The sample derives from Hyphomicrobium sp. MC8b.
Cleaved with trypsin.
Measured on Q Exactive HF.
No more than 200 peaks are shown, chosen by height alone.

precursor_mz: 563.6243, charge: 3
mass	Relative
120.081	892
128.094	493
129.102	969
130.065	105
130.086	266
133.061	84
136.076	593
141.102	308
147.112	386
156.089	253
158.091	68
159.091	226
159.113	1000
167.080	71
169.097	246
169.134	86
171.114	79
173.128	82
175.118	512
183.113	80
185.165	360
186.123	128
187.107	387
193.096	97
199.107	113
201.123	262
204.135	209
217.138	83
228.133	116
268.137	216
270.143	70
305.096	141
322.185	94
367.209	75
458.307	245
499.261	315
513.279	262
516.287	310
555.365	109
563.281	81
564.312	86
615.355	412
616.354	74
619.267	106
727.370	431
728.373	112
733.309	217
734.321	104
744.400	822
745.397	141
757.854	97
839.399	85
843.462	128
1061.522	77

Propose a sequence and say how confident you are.
#1 APTFSDNLVEVQRVN	secure

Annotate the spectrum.
immonium F (120.08), y1 (133.06), a2 (141.10), b2 (169.10), b3 (270.14), y4-NH3 (499.26), EVQR internal (513.28), y4 (516.29), y5 (615.36), y5 isotope (616.35), b6 (619.27), y6-NH3 (727.37), y6-NH3 isotope (728.37), b7 (733.31), y6 (744.40), y6 isotope (745.40), y7 (843.46)

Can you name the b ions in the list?
b2, b3, b6 and b7.

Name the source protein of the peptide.
Anaerobic selenocysteine-containing dehydrogenase (SAMN04488557_3923, A0A1I7NW51, Hyphomicrobium facile), residues 701 to 715; the same sequence is also encoded elsewhere (other genes: 1).

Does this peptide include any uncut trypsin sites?
The count is 1, after R13.